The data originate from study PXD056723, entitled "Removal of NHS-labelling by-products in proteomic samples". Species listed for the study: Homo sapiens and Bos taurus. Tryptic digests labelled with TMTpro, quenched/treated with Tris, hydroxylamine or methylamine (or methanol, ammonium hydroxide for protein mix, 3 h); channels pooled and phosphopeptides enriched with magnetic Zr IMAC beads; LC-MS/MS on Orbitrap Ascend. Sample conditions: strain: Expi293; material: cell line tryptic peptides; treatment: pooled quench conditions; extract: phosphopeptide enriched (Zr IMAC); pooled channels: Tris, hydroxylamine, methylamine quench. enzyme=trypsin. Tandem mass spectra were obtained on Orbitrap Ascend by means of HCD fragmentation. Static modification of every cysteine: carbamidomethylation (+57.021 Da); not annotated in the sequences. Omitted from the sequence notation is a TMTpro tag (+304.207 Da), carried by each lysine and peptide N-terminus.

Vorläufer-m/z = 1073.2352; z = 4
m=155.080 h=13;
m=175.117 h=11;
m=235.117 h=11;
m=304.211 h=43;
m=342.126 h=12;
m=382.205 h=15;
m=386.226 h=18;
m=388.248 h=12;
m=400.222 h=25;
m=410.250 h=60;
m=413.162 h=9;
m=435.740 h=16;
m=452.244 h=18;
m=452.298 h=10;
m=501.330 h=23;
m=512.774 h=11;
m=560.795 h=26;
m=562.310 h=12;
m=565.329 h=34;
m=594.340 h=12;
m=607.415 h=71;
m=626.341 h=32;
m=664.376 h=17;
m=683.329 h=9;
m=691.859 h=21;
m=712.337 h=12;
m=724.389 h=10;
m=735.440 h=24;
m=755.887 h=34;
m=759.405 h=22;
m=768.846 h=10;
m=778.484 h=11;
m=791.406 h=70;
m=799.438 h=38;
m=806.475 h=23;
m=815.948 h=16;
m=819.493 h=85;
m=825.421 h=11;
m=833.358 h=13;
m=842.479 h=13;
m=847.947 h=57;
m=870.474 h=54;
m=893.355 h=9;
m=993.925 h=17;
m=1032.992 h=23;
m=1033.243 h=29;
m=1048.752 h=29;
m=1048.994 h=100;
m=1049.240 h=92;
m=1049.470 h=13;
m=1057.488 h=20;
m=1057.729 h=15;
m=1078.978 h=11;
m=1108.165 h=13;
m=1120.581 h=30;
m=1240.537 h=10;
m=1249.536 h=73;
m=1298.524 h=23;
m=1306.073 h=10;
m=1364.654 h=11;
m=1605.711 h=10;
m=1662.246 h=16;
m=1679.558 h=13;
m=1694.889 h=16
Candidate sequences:
1. M[Oxidation]LPHAPGVQMQAIPEDAVHEDS[Phospho]GDEDGEDPDKR (0.99)
Mods: oxidation on M1 and phosphorylation on S22
Elemental formula: C164[13C]14H280N45[15N]4O67PS2
Precursor error: -9.8 ppm
Cleavages seen: 17 of 32
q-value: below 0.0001
Neutral mass: 4288.912 Da
Order not fixed by the main ion series: P3-H4, P6-G7, P14-S22, G23-D24, E25-D26, G27-D29, P30-D31
Interpreted peaks: 155.080 [int PG] | 175.117 [y(1)] | 235.117 [int PH] | 304.211 [y(2)^2+] | 342.126 [int PED] | 382.205 [int PGVQ] | 400.222 [b(4)^2+] | 410.250 [y(4)^2+] | 413.162 [int PEDA] | 435.740 [b(5)^2+] | 452.244 [b(1)] | 501.330 [b(2)-64] | 512.774 [b(7)^2+] | 560.795 [y(7)^2+] | 562.310 [b(8)^2+] | 565.329 [b(2)] | 607.415 [y(2)] | 626.341 [b(9)^2+] | 691.859 [b(10)^2+] | 735.440 [b(4)-64] | 755.887 [b(11)^2+] | 768.846 [y(11)^2+] | 791.406 [b(12)^2+] | 799.438 [b(4)] | 806.475 [b(5)-64] | 819.493 [y(4)] | 842.479 [a(5)] | 847.947 [b(13)^2+] | 870.474 [b(5)] | 993.925 [y(15)-98^2+] | 1078.978 [y(17)-98^2+] | 1120.581 [y(7)] | 1249.536 [y(20)-98^2+] | 1298.524 [y(20)^2+] | 1306.073 [y(21)-98^2+] | 1364.654 [y(9)] | 1605.711 [y(12)-98] | 1694.889 [b(13)]